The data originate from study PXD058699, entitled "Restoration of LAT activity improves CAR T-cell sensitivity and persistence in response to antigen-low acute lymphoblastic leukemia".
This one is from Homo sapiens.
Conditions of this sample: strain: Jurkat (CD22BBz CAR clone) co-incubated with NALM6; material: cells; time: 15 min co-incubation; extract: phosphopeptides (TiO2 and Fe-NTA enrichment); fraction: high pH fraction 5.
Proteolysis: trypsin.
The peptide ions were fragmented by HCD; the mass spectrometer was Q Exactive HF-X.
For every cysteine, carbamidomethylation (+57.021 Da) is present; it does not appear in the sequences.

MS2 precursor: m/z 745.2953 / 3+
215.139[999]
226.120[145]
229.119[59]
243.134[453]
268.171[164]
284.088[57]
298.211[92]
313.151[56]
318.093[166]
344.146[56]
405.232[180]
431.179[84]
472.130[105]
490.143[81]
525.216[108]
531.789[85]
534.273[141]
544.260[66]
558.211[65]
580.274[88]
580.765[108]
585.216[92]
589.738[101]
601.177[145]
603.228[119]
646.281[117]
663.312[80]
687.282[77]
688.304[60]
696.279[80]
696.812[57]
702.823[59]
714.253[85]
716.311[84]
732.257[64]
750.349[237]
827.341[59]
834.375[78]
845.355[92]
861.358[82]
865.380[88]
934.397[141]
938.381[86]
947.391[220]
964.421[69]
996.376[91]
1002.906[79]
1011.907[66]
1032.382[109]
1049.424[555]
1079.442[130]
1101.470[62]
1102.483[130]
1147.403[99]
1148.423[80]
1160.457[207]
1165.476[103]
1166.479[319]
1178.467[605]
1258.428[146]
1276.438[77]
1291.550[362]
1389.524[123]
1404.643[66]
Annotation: 215.139 = a2, 229.119 = DL internal, 243.134 = b2, 268.171 = y2, 318.093 = DSD internal, 344.146 = DDL internal, 405.232 = y3, 431.179 = SDDL internal, 525.216 = y9-H3PO4^2, 534.273 = y4, 589.738 = y10-H3PO4^2, 646.281 = y5-NH3, 663.312 = y5, 702.823 = y12-H3PO4^2, 714.253 = b7-H2O, 732.257 = b7, 750.349 = y6, 827.341 = b8-H2O, 845.355 = b8, 861.358 = y15-H3PO4^2, 865.380 = y7, 934.397 = y8-H3PO4, 947.391 = y17-H3PO4^2, 996.376 = y17^2, 1011.907 = y18-H3PO4^2, 1032.382 = y8, 1049.424 = y9-H3PO4, 1147.403 = y9, 1178.467 = y10-H3PO4, 1258.428 = y10-H2O, 1276.438 = y10, 1291.550 = y11-H3PO4, 1389.524 = y11, 1404.643 = y12-H3PO4
Shortlist:
1) LEGDSDDLLEDS[Phospho]DSEEHSR[Label:13C(6)], 98%
Monoisotopic mass: 2232.8639 Da
Share of listed intensity explained: 67%
Bonds covered: 12 of 18
Protein's organism: Homo sapiens
Measured neutral mass: 2232.864 Da